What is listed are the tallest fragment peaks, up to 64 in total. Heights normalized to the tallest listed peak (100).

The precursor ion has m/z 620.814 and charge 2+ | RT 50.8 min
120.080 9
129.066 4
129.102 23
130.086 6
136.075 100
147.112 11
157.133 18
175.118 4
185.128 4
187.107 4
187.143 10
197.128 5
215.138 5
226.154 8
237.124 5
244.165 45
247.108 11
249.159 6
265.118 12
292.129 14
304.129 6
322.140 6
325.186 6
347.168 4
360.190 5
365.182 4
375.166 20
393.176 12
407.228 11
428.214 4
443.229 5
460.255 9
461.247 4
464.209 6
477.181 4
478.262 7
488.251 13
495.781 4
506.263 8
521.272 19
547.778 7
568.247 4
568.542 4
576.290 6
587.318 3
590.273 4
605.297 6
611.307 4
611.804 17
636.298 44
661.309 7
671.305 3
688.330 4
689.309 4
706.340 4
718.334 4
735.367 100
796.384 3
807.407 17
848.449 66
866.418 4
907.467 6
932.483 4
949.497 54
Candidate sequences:
1. AGYTLVDNYPK [0.99]
Molecular formula: C57H85N13O18
Calculated monoisotopic mass: 1239.6136 Da
Matched intensity: 79%
Bond coverage: 9 of 10
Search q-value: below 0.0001
Neutral mass: 1239.613 Da
Peaks accounted for: y(1) 147.112; y(2) 244.165; y(3) 407.228; y(4) 521.272; y(5) 636.298; y(6) 735.367; y(7) 848.449; y(8) 949.497; b(2) 129.066; b(3) 292.129; b(4) 393.176; b(5) 506.263; y(1)-H2O 129.102; y(1)-NH3 130.086; y(2)-H2O 226.154; y(6)-NH3 718.334; y(9)-H2O(2+) 547.778; y(10)-H2O(2+) 576.290; b(4)-H2O 375.166; b(5)-H2O 488.251; b(6)-H2O 587.318; a(4) 365.182; a(5) 478.262; precursor-H2O(2+) 611.804; int. TL-CO 187.143; int. TL-H2O 197.128; int. TL 215.138; int. YT-CO 237.124; int. YT-H2O 247.108; int. YT 265.118; int. GYT-H2O 304.129; int. GYT 322.140; Imm-Y 136.075

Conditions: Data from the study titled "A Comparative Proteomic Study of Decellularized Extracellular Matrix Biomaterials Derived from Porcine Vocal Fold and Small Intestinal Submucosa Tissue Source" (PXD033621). Sample source (organism): Sus scrofa. The sample: material: vocal fold; treatment: native (not decellularized). Protease for the digest: trypsin. These spectra were measured on Orbitrap Fusion.